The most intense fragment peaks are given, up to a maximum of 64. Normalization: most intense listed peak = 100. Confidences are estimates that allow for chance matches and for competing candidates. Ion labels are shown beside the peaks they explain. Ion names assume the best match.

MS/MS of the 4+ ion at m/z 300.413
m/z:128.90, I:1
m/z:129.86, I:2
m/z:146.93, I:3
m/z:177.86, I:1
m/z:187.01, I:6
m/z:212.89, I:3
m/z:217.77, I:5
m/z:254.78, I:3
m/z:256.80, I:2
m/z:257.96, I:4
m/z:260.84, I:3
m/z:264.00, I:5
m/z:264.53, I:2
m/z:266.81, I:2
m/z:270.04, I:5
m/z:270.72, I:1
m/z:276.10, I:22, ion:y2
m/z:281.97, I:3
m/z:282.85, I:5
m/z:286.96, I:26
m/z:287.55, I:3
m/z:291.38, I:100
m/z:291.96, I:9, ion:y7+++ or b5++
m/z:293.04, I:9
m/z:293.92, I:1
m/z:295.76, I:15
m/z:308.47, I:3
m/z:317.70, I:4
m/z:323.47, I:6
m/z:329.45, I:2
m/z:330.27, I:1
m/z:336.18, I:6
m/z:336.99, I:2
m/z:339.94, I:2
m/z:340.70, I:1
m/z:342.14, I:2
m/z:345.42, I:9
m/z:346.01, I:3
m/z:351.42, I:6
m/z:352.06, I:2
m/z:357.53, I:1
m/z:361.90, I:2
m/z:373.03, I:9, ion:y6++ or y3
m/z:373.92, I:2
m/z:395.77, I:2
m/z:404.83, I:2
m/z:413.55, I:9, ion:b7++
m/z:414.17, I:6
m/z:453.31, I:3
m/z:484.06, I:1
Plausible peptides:
- VEPEKKDPEK: about even
Neutral mass: 1197.623 Da

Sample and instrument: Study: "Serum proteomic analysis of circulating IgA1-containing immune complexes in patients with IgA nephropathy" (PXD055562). Sample: Homo sapiens. The protease used was trypsin. The instrument used was LTQ Orbitrap Velos. Fragment masses are of low resolution, good to about 0.5 m/z.